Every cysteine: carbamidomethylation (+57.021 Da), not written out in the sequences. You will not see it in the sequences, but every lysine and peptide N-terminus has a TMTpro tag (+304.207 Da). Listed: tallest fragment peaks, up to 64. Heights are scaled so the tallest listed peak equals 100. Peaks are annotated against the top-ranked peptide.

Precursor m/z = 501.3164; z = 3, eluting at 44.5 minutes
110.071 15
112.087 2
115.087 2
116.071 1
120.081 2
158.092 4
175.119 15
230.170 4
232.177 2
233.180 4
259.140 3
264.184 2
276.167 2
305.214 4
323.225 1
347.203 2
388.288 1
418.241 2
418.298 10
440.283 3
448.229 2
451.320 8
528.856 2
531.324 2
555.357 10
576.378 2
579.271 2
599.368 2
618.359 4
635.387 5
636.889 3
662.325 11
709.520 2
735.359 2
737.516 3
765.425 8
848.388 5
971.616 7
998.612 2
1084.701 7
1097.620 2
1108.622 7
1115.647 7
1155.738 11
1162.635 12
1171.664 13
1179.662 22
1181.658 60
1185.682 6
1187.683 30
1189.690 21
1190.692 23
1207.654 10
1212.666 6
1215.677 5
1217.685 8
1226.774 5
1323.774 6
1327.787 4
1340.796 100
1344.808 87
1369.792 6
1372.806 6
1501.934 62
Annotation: {"175.119": "y(1) +R", "276.167": "y(2) +T", "347.203": "y(3) +A", "418.241": "y(4) +A", "531.324": "y(5) +L", "618.359": "y(6) +S", "765.425": "y(7) +F", "737.516": "b(1) +K", "971.616": "b(3) +FS", "1084.701": "b(4) +L", "1155.738": "b(5) +A", "1226.774": "b(6) +A", "158.092": "y(1)-NH3", "259.140": "y(2)-NH3", "709.520": "a(1)", "1501.934": "precursor", "112.087": "imm R-NH3", "120.081": "imm F", "305.214": "whole tag"}
Assignment: KFSLAATR 90%
Modifications: only the fixed ones
Elemental formula: C56[13C]14H118N14[15N]4O17
Calculated monoisotopic mass: 1500.9273 Da
Intensity explained: 21%
Protein: Tropomodulin-2 (Tmod2, P70566)
Residues: 230-237
Organism: Rattus norvegicus
Observed mass: 1500.927 Da
Order not fixed by the main ion series: none

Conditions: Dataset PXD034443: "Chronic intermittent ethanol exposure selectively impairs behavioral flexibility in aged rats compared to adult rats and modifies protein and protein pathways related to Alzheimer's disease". The sample derives from Rattus norvegicus. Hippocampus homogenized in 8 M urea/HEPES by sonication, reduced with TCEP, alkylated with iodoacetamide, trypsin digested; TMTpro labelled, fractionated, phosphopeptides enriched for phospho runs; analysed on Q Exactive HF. The sample: material: hippocampus; time: aged (70 weeks old at start); tmt mix: ethanol gavage and water gavage rats; fraction: 24. The protease here was trypsin. The instrument used was Q Exactive HF.